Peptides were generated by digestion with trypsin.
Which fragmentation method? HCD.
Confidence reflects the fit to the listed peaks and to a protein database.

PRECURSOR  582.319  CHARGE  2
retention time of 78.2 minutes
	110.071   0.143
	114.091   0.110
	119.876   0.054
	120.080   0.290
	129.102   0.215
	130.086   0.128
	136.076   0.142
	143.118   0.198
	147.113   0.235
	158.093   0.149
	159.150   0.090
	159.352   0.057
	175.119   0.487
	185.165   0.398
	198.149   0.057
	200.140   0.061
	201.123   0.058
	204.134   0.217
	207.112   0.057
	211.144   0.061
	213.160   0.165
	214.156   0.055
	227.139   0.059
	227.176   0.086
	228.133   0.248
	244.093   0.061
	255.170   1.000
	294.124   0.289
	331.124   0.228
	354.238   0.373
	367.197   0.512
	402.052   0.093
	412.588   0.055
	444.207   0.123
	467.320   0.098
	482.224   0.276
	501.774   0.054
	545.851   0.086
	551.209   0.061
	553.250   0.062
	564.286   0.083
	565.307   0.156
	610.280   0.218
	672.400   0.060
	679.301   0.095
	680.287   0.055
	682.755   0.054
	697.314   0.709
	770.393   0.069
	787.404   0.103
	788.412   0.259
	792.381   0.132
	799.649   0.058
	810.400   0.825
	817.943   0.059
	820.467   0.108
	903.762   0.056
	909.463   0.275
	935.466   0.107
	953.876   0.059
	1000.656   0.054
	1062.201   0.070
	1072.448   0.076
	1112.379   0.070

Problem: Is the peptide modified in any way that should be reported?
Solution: Yes. On the peptide: acetylation on the N-terminus.

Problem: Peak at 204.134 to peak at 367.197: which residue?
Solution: A difference of 163.063 is observed; it matches tyrosine (Y), residue mass 163.063.

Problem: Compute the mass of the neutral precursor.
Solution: From (m/z − 1.00728) × 2 we get 1162.623 Da.

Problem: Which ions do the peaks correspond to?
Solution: 147.113 is y1; 204.134 is y2; 367.197 is y3; 482.224 is y4; 610.280 is y5; 697.314 is y6; 810.400 is y7; 909.463 is y8; 255.170 is b2; 354.238 is b3; 467.320 is b4; 129.102 is y1-H2O; 130.086 is y1-NH3; 679.301 is y6-H2O; 680.287 is y6-NH3; 792.381 is y7-H2O; 114.091 is a1; 227.176 is a2; 185.165 is internal LV-CO; 201.123 is internal LS; 213.160 is internal LV; 244.093 is internal QD; 331.124 is internal SQD; 444.207 is internal LSQD; 136.076 is imm Y

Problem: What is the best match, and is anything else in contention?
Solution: [Acetyl]-VLVLSQDYGK [high, 99%]

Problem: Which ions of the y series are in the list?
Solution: y1, y2, y3, y4, y5, y6, y7 and y8.